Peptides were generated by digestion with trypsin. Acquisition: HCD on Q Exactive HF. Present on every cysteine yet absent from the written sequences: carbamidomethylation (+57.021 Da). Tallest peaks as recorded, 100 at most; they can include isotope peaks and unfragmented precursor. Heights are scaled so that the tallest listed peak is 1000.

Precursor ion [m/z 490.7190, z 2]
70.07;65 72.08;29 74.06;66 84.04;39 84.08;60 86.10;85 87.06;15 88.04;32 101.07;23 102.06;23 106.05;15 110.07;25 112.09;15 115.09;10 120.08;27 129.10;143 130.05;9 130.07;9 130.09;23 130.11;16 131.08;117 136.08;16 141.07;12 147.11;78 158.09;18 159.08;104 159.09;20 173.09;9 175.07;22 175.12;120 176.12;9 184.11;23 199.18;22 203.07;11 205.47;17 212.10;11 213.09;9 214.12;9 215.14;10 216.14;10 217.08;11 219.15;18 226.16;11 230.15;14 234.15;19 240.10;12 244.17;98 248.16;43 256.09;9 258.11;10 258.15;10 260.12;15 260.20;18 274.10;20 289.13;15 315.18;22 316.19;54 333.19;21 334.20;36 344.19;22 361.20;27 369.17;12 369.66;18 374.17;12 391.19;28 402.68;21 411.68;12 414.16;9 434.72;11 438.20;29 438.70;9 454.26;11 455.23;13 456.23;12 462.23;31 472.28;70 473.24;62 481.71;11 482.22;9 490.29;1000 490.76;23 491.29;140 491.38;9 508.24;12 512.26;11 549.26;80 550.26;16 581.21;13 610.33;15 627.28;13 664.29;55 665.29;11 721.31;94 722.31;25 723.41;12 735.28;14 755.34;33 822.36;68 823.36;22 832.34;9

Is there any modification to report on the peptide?
No, none.

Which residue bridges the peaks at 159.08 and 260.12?
A difference of 101.04 is observed; it matches threonine (T), residue mass 101.05.

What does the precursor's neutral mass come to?
Taking the proton mass 1.00728 off the m/z and then multiplying by 2 gives 979.423 Da.

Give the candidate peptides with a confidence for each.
{"SATGDSASER": "99%"}

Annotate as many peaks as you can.
175.12 y1, 391.19 y3, 462.23 y4, 549.26 y5, 664.29 y6, 721.31 y7, 822.36 y8, 411.68 y8 2+, 159.08 b2, 260.12 b3, 158.09 y1-NH3, 374.17 y3-NH3, 402.68 y8-H2O 2+, 438.20 y9-H2O 2+, 141.07 b2-H2O, 414.16 b5-H2O, 131.08 a2, 256.09 internal-TGD-H2O, 274.10 internal-TGD, 74.06 immonium T, 84.04 immonium E-H2O, 88.04 immonium D, 102.06 immonium E, 112.09 immonium R-NH3, 176.12 y1 isotope, 438.70 y9-H2O 2+ isotope, 550.26 y5 isotope, 665.29 y6 isotope, 722.31 y7 isotope, 823.36 y8 isotope

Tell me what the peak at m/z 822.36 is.
That peak, m/z 822.36, is y8: the last 8 residues (TGDSASER), charge 1+.

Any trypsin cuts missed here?
None.

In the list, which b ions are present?
b2 and b3.

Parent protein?
Probable ATP-dependent RNA helicase DDX17 (DDX17, Q92841), residues 26 to 35.